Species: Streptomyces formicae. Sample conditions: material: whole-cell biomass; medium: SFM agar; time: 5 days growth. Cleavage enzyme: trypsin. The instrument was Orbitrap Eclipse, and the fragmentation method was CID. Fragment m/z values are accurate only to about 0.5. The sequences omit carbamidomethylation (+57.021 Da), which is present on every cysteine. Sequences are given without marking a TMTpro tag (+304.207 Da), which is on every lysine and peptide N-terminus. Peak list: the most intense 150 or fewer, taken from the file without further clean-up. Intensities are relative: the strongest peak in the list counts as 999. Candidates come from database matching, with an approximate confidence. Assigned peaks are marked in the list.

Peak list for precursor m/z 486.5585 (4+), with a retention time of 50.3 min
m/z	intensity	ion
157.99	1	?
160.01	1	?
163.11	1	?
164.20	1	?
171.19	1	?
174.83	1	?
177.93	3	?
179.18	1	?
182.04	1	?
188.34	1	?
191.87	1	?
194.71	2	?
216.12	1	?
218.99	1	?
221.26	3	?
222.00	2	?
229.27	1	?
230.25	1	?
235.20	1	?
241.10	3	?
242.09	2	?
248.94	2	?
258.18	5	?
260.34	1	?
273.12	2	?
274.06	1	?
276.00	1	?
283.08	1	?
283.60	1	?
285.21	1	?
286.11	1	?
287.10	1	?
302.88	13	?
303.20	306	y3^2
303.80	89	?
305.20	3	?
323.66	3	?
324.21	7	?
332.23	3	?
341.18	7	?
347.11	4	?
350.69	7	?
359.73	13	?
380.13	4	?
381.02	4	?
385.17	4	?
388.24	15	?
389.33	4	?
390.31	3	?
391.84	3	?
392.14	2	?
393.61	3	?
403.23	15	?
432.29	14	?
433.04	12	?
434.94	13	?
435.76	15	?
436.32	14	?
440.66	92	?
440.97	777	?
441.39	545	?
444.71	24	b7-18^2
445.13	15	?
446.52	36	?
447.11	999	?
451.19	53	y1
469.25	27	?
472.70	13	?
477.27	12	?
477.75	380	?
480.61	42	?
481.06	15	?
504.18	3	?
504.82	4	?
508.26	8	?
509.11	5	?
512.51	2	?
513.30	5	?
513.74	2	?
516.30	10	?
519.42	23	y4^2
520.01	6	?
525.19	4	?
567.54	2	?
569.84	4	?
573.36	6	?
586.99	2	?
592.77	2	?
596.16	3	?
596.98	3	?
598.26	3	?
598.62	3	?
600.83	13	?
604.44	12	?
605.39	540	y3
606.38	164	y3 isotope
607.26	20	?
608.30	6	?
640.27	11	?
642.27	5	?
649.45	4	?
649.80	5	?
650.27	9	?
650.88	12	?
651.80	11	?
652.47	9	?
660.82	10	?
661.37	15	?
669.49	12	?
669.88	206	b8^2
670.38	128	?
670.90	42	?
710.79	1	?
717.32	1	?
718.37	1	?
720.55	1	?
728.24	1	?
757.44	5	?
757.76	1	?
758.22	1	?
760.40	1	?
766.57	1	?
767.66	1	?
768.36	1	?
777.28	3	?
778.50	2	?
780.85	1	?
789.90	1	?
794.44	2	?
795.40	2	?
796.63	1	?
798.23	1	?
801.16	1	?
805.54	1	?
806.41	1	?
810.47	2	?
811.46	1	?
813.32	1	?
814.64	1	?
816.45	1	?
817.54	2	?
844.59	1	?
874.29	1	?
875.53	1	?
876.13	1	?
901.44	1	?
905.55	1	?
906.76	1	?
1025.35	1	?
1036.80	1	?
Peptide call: GALTASTKPGK (0.90)
Modified residues: only the fixed ones | Chemical formula: C68[13C]21H154N16[15N]6O24 | Calculated monoisotopic mass: 1942.2033 Da | Error: +0.8 ppm | Intensity explained: 26% | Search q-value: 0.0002 | Protein: Peptidase S8/S53 domain-containing protein (KY5_3092, A0A291Q8I4) | Protein positions: 479-489 | Protein's organism: Streptomyces formicae | Precursor neutral mass: 1942.205 Da | Residues whose order the peaks leave open: G1-T7, P9-G10